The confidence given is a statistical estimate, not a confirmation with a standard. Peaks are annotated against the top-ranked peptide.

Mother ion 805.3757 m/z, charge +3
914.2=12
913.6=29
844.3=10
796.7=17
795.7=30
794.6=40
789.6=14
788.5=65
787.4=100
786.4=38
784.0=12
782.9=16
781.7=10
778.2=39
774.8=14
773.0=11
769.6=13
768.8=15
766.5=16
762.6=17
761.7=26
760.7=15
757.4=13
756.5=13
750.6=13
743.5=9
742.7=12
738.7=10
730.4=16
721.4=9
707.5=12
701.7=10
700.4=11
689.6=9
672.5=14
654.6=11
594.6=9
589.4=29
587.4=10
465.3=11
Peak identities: no assignments
Candidates, best first: none found
Neutral mass: 2413.105 Da

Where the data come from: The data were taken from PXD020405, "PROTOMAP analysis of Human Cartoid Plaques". Sample: Homo sapiens. Experimental condition: material: carotid atherosclerotic plaque tissue; clinical group: carotid atherosclerosis; method: SDS-PAGE in-gel tryptic digest, label-free LC-MS/MS; fraction: gel band 22. Protein cleavage by trypsin. Fragment ions were generated by CID. The fragment scans are low resolution (about ±0.5 m/z).